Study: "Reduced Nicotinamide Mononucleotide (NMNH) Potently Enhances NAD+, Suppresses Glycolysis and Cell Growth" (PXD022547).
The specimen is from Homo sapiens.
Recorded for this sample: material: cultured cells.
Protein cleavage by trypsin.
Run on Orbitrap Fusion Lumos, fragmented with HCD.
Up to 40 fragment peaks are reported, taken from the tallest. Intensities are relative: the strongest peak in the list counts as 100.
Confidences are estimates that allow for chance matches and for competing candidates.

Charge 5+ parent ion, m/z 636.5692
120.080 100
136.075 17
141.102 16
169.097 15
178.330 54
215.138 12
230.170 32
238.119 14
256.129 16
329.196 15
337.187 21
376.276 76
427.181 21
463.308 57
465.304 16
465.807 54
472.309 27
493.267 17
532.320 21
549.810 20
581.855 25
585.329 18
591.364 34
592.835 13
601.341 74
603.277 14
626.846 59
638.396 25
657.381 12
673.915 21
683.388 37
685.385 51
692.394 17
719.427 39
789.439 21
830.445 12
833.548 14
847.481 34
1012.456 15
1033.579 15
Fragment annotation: 376.276 [y1] | 601.341 [y9^2] | 626.846 [b10-H2O^2] | 463.308 [y2] | 685.385 [y11^2] | 719.427 [y4] | 683.388 [b11-H2O^2] | 847.481 [y5] | 591.364 [y3] | 230.170 [cleaved tag] | 472.309 [b2] | 337.187 [internal-PAPA] | 549.810 [b8^2] | 585.329 [b9^2] | 692.394 [b11^2] | 493.267 [b7^2] | 256.129 [internal-PAS] | 141.102 [internal-PA-CO] | 169.097 [internal-PA] | 1033.579 [y7] | 329.196 [b4^2] | 238.119 [internal-PAS-H2O] | 215.138 [internal-TL]
Interpretation: NK[+229.1629]NAAQELATLLLSLPAPASVQQQSK[+229.1629]
Reliability: 99%
PTMs: a TMT 6/10/11-plex tag on K2 and a TMT 6/10/11-plex tag on K26 | Chemical formula: C134[13C]8H242N36[15N]2O43 | Theoretical neutral mass: 3177.8127 Da | Precursor error: -1.0 ppm | Intensity explained: 61% | Backbone bonds with an ion: 14 of 25 | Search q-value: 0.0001 | Protein: E3 ubiquitin-protein ligase UBR4 (UBR4, Q5T4S7) | Precursor neutral mass: 3177.810 Da